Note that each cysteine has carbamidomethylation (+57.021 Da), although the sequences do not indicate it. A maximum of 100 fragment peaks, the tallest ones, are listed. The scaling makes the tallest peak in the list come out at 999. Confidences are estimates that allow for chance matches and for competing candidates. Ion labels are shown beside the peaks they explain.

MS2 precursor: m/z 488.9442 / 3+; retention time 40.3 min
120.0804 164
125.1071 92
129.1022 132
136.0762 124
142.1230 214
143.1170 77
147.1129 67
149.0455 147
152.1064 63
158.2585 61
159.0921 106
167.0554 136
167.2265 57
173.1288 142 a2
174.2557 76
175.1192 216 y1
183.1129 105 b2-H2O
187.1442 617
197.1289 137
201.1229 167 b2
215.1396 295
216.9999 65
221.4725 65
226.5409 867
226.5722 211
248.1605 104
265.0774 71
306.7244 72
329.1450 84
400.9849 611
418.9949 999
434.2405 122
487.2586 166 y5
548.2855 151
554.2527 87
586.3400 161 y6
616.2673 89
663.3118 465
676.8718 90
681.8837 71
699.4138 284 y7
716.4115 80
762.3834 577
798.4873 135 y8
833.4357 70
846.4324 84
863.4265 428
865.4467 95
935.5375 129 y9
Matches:
1. LSETVHVLVGTPGR (confidence 99%)
Mass error: +0.8 ppm
Protein: RNA helicase (FOMPIDRAFT_101552, S8DPP3)
Position in protein: 154-167
Order not shown by the fragments: L1-S2, E3-V5, G10-G13
Probable second peptide in the scan: LTVDNWTK, 2+, precursor 488.76. Ions: 147.1129 y1; 215.1396 b2; 248.1605 y2; 434.2405 y3; 548.2855 y4; 663.3118 y5; 863.4265 y7

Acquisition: The sample was prepared from Fomitopsis pinicola. Proteolysis was carried out with trypsin. Mass spectrometer: Orbitrap Exploris 480.